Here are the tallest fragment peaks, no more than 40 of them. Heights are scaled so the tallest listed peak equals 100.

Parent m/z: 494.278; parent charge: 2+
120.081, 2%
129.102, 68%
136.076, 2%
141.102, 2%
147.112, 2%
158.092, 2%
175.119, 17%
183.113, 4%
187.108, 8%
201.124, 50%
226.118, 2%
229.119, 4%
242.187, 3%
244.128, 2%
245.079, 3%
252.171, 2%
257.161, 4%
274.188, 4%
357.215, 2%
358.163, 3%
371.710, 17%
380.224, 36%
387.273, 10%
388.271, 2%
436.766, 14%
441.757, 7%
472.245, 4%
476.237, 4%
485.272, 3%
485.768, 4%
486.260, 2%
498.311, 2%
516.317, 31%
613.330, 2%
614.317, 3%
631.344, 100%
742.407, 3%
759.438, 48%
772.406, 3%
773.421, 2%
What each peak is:
y1	175.119
y2	274.188
y3	387.273
y4	516.317
y5	631.344
y6	759.438
y6 2+	380.224
y7 2+	436.766
b2	229.119
b3	357.215
b4	472.245
y1-NH3	158.092
y2-NH3	257.161
y4-H2O	498.311
y5-H2O	613.330
y5-NH3	614.317
y6-NH3	742.407
y6-NH3 2+	371.710
a2	201.124
prec-H2O 2+	485.272
prec-NH3 2+	485.768
LK internal	242.187
KD internal	244.128
DE internal	245.079
DEI internal	358.163
LKDE internal	486.260
Top hit: DLKDEIVR
Confidence: confident
Modified residues: none
Theoretical neutral mass: 986.5397 Da
Share of listed intensity explained: 77%
Cleavages seen: 7 of 7
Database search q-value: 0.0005
Protein's organism: Homo sapiens
Order not shown by the fragments: none

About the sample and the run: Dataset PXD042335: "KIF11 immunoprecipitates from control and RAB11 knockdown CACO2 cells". The material is from Homo sapiens. Sample details: strain: Caco2; material: cell lysate immunoprecipitate. The sample was digested using trypsin. The spectra come from Q Exactive HF, and fragmentation was by HCD.